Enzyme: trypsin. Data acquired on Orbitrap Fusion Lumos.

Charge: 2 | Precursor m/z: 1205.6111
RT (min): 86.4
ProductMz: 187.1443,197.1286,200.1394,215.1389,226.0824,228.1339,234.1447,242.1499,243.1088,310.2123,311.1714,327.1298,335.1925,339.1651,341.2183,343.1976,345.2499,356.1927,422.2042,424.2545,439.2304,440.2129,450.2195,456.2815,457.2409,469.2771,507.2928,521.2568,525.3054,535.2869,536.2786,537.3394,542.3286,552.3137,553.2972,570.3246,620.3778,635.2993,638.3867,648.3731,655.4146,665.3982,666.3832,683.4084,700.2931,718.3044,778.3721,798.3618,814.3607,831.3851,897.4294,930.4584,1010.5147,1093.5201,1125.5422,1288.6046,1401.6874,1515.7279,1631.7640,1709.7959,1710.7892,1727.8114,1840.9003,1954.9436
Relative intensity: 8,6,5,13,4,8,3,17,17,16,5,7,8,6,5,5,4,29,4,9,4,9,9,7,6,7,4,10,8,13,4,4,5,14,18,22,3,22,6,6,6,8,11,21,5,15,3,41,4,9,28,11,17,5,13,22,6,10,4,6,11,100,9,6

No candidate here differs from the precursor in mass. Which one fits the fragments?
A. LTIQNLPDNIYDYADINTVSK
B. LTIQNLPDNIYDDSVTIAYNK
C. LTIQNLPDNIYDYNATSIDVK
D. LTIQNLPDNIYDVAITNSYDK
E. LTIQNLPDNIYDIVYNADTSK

Final answer: E, LTIQNLPDNIYDIVYNADTSK. Matched b and y ions by option: 13 for A, 12 for B, 12 for C, 12 for D and 19 for E.

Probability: 99%
Fragment ions:
* 187.1443 = a2
* 197.1286 = b2-18
* 200.1394 = NL-28 internal
* 215.1389 = b2
* 228.1339 = NL internal
* 234.1447 = y2
* 242.1499 = IQ internal
* 243.1088 = QN internal
* 310.2123 = b3-18
* 327.1298 = PDN internal
* 335.1925 = y3
* 343.1976 = TIQ internal
* 356.1927 = IQN internal
* 440.2129 = NLPD internal
* 450.2195 = y4
* 456.2815 = b4
* 457.2409 = TIQN internal
* 469.2771 = IQNL internal
* 521.2568 = y5
* 542.3286 = a5
* 552.3137 = b5-18
* 553.2972 = b5-17
* 570.3246 = b5
* 635.2993 = y6
* 655.4146 = a6
* 665.3982 = b6-18
* 666.3832 = b6-17
* 683.4084 = b6
* 718.3044 = PDNIYD internal
* 798.3618 = y7
* 897.4294 = y8
* 1010.5147 = y9
* 1125.5422 = y10
* 1288.6046 = y11
* 1401.6874 = y12
* 1515.7279 = y13
* 1709.7959 = y15-18
* 1710.7892 = y15-17
* 1727.8114 = y15
* 1840.9003 = y16
* 1954.9436 = y17